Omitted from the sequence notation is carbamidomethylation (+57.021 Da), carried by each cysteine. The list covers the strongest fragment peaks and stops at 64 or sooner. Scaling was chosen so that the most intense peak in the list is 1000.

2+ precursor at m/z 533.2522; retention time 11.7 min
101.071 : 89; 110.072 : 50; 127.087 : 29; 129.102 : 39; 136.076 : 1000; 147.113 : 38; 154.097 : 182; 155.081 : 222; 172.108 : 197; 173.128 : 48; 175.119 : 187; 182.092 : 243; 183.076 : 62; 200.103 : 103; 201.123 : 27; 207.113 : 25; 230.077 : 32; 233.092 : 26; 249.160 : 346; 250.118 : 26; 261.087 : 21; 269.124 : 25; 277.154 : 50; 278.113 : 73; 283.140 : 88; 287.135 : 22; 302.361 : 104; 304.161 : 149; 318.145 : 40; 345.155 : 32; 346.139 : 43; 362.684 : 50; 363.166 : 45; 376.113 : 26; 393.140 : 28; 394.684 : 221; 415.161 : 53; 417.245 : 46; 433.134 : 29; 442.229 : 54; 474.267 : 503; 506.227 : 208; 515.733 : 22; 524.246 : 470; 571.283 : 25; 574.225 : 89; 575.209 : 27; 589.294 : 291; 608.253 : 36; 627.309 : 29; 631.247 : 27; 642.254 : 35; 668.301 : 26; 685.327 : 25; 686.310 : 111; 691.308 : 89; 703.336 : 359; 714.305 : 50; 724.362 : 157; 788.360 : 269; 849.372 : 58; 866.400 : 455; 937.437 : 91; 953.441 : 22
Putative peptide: QAYNDGIER [0.99]
Modifications: none; Elemental formula: C44H68N14O17; Calculated mass: 1064.4887 Da; Mass error: +1.1 ppm; Cleavages seen: 8 of 8; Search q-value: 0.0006
Fragment matches: y1 at 175.119, y2 at 304.161, y3 at 417.245, y4 at 474.267, y5 at 589.294, y6 at 703.336, y7 at 866.400, y8 at 937.437, b2 at 200.103, b3 at 363.166, y2-NH3 at 287.135, y5-H2O at 571.283, y6-H2O at 685.327, y6-NH3 at 686.310, y7-NH3 at 849.372, b2-H2O at 182.092, b2-NH3 at 183.076, b3-H2O at 345.155, b3-NH3 at 346.139, b5-H2O at 574.225, b5-NH3 at 575.209, b6-H2O at 631.247, a1 at 101.071, a2 at 172.108, p-H2O(2+) at 524.246, internal ND at 230.077, internal YN-CO at 250.118, internal YN at 278.113, internal YND at 393.140, Y immonium at 136.076

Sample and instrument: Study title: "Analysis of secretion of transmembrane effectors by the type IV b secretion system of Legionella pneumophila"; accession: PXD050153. Sample organism: Legionella pneumophila. The protein sample was treated with trypsin for digestion. Instrument: Q Exactive; fragmentation: HCD.